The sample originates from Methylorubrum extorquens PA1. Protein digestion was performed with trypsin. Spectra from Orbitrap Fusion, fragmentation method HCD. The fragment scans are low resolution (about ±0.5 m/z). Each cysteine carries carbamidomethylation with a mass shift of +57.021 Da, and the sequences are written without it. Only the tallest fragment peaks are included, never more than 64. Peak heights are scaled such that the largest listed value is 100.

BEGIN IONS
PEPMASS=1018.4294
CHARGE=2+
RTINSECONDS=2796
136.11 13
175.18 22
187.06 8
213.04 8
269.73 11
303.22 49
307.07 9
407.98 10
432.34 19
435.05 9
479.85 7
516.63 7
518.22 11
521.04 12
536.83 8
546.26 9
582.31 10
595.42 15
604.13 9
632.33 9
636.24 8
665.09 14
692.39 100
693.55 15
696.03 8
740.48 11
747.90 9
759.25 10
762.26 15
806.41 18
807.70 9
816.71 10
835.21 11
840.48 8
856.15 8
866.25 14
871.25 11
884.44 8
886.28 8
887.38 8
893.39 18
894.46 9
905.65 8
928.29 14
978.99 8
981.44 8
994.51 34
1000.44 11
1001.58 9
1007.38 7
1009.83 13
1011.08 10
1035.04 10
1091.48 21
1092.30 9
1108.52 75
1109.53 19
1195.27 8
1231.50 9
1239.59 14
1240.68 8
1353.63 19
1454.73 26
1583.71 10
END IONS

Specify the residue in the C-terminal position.
Arginine, R.

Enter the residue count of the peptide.
The peptide is 18 residues long.

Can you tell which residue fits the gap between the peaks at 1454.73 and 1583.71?
Here the gap is 128.98, a match for glutamate (E) with its residue mass of 129.04.

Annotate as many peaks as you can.
* 175.18 = y_1
* 303.22 = y_3
* 432.34 = y_4
* 595.42 = y_5
* 692.39 = y_6
* 806.41 = y_7
* 893.39 = y_8
* 994.51 = y_9
* 1108.52 = y_10
* 1239.59 = y_11
* 1353.63 = y_12
* 1454.73 = y_13
* 1583.71 = y_14
* 582.31 = b_5
* 1091.48 = y_10-NH3
* 693.55 = y_6 isotope
* 894.46 = y_8 isotope
* 1092.30 = y_10-NH3 isotope
* 1109.53 = y_10 isotope
* 1240.68 = y_11 isotope

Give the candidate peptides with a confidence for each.
YGMTETNMNTSNPYEGAR
Confidence: 0.99

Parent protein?
Malonyl-CoA synthase (KEC54_04375, A0AAX3WGX5), residues 307 to 324 (other genes whose proteins hold it: 2).